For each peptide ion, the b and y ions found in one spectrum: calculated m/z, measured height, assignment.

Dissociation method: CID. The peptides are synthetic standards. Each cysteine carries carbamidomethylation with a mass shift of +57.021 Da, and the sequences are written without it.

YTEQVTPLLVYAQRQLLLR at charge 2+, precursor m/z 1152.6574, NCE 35
401.287 / 2 "y3"
514.371 / 10 "y4"
522.219 / 4 "b4"
621.288 / 4 "b5"
642.430 / 20 "y5"
686.925 / 8 "y11++"
722.336 / 8 "b6"
743.467 / 2 "y12++"
791.993 / 33 "y13++"
798.531 / 8 "y6"
831.946 / 4 "b14++"
842.517 / 24 "y14++"
892.051 / 6 "y15++"
926.589 / 8 "y7"
932.472 / 8 "b8"
952.517 / 4 "b16++"
956.081 / 100 "y16++"
997.627 / 4 "y8"
1009.060 / 2 "b17++"
1020.602 / 20 "y17++"
1045.556 / 6 "b9"
1065.602 / 6 "b18++"
1071.126 / 6 "y18++"
1144.625 / 14 "b10"
1160.690 / 4 "y9"
1259.758 / 4 "y10"
1372.842 / 8 "y11"
1485.926 / 2 "y12"
1582.979 / 16 "y13"
1662.885 / 10 "b14"
1684.027 / 8 "y14"
1790.944 / 4 "b15"
1904.028 / 8 "b16"

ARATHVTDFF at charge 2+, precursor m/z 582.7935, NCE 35
269.148 / 2 "b5++"
313.155 / 11 "y2"
318.682 / 6 "b6++"
369.206 / 7 "b7++"
400.230 / 3 "b4"
426.720 / 80 "b8++"
428.182 / 2 "y3"
433.706 / 3 "y7++"
500.254 / 100 "b9++"
529.229 / 4 "y4"
537.289 / 12 "b5"
628.298 / 2 "y5"
636.358 / 26 "b6"
737.405 / 7 "b7"
765.357 / 2 "y6"
852.432 / 14 "b8"
999.501 / 3 "b9"

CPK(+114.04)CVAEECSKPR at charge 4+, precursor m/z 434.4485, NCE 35
200.637 / 2 "y3++"
250.618 / 2 "b3++"
258.091 / 2 "b2"
259.462 / 5 "y6+++"
272.172 / 5 "y2"
302.476 / 2 "y7+++"
324.168 / 3 "y5++"
326.155 / 8 "y8+++"
330.633 / 13 "b4++"
359.178 / 4 "y9+++"
380.167 / 17 "b5++"
388.690 / 7 "y6++"
400.267 / 3 "y3"
412.522 / 6 "y10+++"
415.686 / 26 "b6++"
453.211 / 43 "y7++"
480.207 / 2 "b7++"
487.299 / 3 "y4"
488.729 / 100 "y8++"
493.234 / 7 "y11+++"
500.229 / 4 "b3"
520.892 / 2 "b12+++"
525.585 / 7 "y12+++"
538.264 / 30 "y9++"
544.729 / 2 "b8++"
618.279 / 4 "y10++"
647.329 / 2 "y5"
660.259 / 3 "b4"
759.328 / 1 "b5"

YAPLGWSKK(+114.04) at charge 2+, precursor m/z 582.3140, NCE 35
235.108 / 2 "b2"
261.156 / 3 "y1"
332.160 / 1 "b3"
389.251 / 2 "y2"
416.737 / 3 "y6++"
445.245 / 2 "b4"
452.240 / 1 "b8++"
465.264 / 100 "y7++"
476.283 / 6 "y3"
500.782 / 2 "y8++"
502.266 / 4 "b5"
662.362 / 5 "y4"
688.345 / 5 "b6"
719.383 / 12 "y5"
832.468 / 2 "y6"
903.472 / 2 "b8"
929.520 / 6 "y7"

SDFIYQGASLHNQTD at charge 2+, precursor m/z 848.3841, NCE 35
350.135 / 18 "b3"
363.151 / 1 "y3"
443.207 / 1 "y8++"
463.219 / 22 "b4"
471.717 / 2 "y9++"
477.194 / 4 "y4"
610.291 / 3 "b11++"
614.253 / 53 "y5"
617.278 / 11 "y11++"
626.282 / 27 "b5"
667.312 / 4 "b12++"
673.820 / 6 "y12++"
727.337 / 17 "y6"
731.341 / 45 "b13++"
747.355 / 17 "y13++"
754.341 / 25 "b6"
781.865 / 100 "b14++"
811.362 / 19 "b7"
814.369 / 59 "y7"
882.399 / 38 "b8"
885.406 / 11 "y8"
942.428 / 64 "y9"
969.431 / 10 "b9"
1070.486 / 22 "y10"
1082.515 / 12 "b10"
1219.574 / 17 "b11"
1233.549 / 54 "y11"
1333.617 / 6 "b12"
1346.634 / 3 "y12"
1461.676 / 10 "b13"

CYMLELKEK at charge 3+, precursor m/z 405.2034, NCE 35
147.113 / 5 "y1"
259.171 / 100 "y4++"
276.155 / 9 "y2"
324.101 / 15 "b2"
380.234 / 37 "y6++"
445.754 / 94 "y7++"
455.142 / 16 "b3"
517.334 / 23 "y4"
527.286 / 20 "y8++"
534.249 / 19 "b8++"
568.226 / 14 "b4"
646.377 / 18 "y5"
697.268 / 11 "b5"
759.461 / 8 "y6"
810.352 / 2 "b6"

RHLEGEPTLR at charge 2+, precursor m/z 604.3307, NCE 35
175.119 / 5 "y1"
288.203 / 3 "y2"
294.167 / 4 "b2"
361.683 / 2 "b6++"
389.251 / 2 "y3"
407.251 / 5 "b3"
410.209 / 2 "b7++"
460.733 / 2 "b8++"
486.303 / 100 "y4"
517.275 / 2 "b9++"
526.280 / 12 "y9++"
536.294 / 30 "b4"
593.315 / 5 "b5"
672.367 / 35 "y6"
722.358 / 92 "b6"
801.410 / 10 "y7"
914.494 / 16 "y8"
920.458 / 8 "b8"
1033.542 / 21 "b9"
1051.553 / 41 "y9"

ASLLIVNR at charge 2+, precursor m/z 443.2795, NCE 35
159.076 / 4 "b2"
175.119 / 18 "y1"
272.160 / 21 "b3"
289.162 / 33 "y2"
307.703 / 3 "y5++"
364.245 / 30 "y6++"
385.245 / 61 "b4"
388.230 / 98 "y3"
407.761 / 11 "y7++"
498.329 / 64 "b5"
501.314 / 100 "y4"
597.397 / 19 "b6"
614.398 / 46 "y5"
711.440 / 8 "b7"
727.482 / 14 "y6"

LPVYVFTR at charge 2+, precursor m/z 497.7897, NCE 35
211.144 / 7 "b2"
276.167 / 2 "y2"
310.213 / 6 "b3"
392.721 / 3 "y6++"
423.235 / 13 "y3"
441.248 / 100 "y7++"
473.276 / 5 "b4"
522.303 / 20 "y4"
572.344 / 3 "b5"
685.367 / 39 "y5"
784.435 / 26 "y6"
881.488 / 7 "y7"

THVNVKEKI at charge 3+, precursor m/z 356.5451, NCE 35
132.102 / 5 "y1"
195.123 / 15 "y3++"
239.114 / 37 "b2"
259.171 / 2 "y4++"
260.197 / 4 "y2"
276.150 / 3 "b5++"
308.705 / 4 "y5++"
338.182 / 16 "b3"
340.198 / 3 "b6++"
365.727 / 16 "y6++"
389.239 / 7 "y3"
404.719 / 3 "b7++"
415.261 / 100 "y7++"
452.225 / 5 "b4"
468.767 / 38 "b8++"
483.790 / 28 "y8++"
517.334 / 5 "y4"
551.294 / 6 "b5"
616.403 / 4 "y5"
679.389 / 1 "b6"
730.446 / 1 "y6"

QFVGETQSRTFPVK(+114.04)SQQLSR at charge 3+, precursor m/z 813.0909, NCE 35
262.151 / 2 "y2"
276.134 / 3 "b2"
359.696 / 1 "y6++"
375.203 / 7 "b3"
480.765 / 6 "y7++"
503.294 / 4 "y4"
561.267 / 1 "b5"
567.781 / 1 "b10++"
578.825 / 68 "y9++"
631.352 / 5 "y5"
641.315 / 2 "b11++"
652.359 / 5 "y10++"
689.841 / 1 "b12++"
702.883 / 3 "y11++"
718.384 / 21 "y6"
739.375 / 1 "b13++"
780.934 / 4 "y12++"
824.450 / 8 "y13++"
860.444 / 5 "b14++"
888.479 / 6 "y14++"
939.003 / 27 "y15++"
960.522 / 12 "y7"
967.990 / 1 "b16++"
1003.524 / 7 "y16++"
1032.035 / 100 "y17++"
1059.591 / 3 "y8"
1081.569 / 28 "y18++"
1088.561 / 2 "b18++"
1134.554 / 1 "b10"
1155.104 / 1 "y19++"
1156.643 / 26 "y9"
1281.622 / 5 "b11"
1303.712 / 1 "y10"